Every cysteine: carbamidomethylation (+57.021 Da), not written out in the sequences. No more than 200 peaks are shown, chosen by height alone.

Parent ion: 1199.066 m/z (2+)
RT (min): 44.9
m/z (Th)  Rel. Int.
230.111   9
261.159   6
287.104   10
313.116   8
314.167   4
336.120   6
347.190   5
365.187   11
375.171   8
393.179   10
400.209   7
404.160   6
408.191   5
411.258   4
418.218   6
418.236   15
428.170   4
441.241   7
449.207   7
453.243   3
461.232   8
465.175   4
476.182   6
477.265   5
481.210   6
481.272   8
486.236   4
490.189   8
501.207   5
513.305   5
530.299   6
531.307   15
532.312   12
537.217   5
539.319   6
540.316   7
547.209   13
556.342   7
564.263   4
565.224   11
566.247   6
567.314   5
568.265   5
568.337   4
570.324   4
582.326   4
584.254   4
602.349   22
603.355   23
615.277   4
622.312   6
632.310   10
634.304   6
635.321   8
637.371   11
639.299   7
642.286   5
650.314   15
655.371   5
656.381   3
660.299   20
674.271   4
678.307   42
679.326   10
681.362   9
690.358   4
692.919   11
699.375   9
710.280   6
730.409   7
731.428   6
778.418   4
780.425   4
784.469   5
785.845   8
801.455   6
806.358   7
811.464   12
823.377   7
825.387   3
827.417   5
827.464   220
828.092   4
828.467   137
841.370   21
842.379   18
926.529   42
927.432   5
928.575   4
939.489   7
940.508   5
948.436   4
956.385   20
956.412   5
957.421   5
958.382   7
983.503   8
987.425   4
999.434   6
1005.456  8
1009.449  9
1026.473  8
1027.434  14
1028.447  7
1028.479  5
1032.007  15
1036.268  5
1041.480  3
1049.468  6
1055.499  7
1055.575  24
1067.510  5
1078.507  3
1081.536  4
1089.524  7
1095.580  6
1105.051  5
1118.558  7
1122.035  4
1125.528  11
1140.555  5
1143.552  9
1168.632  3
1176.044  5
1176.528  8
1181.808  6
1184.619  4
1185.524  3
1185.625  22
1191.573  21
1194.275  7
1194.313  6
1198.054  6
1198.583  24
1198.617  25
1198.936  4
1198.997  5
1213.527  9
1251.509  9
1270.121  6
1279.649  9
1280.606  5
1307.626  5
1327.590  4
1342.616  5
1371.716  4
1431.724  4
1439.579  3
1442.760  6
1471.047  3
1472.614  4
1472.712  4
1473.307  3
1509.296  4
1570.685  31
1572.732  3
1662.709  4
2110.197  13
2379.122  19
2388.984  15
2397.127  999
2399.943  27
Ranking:
1. YGDAGTIYDAWEQ(+0.98)VPGAALAEAK	98%
Modifications: deamidation on Q13; Molecular formula: C108H157N25O37; Calculated mass: 2396.1172 Da; Backbone bonds with an ion: 15 of 22; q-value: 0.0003; Taxon: Caulobacter vibrioides
Peak labels: precursor 2397.127, y9 827.464, y9 M+1 828.467, b7 678.307, y10 926.529, b14 1570.685, y11 1055.575, y6 602.349, b8 841.370, b7-H2O 660.299, b9 956.385, b8 M+1 842.379, a7 650.314, y4 418.236, y5 531.307, b10 1027.434, b6-H2O 547.209, b6 565.224, b11 1213.527, internal-AGT 230.111, internal-PGAALA 481.272, b10 M+1 1028.447, y8 730.409, b3 336.120, a10 999.434, y7-H2O 655.371, y3 347.190, y5-H2O 513.305, y12 1184.619, internal-LAE 314.167, a11 1185.524

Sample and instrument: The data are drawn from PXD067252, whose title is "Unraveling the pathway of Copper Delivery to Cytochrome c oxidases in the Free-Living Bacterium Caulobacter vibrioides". The sample was prepared from Caulobacter vibrioides NA1000. Recorded for this sample: strain: NA1000; material: whole cells. The peptides come from proteins digested with trypsin. Analysis was carried out on timsTOF Pro.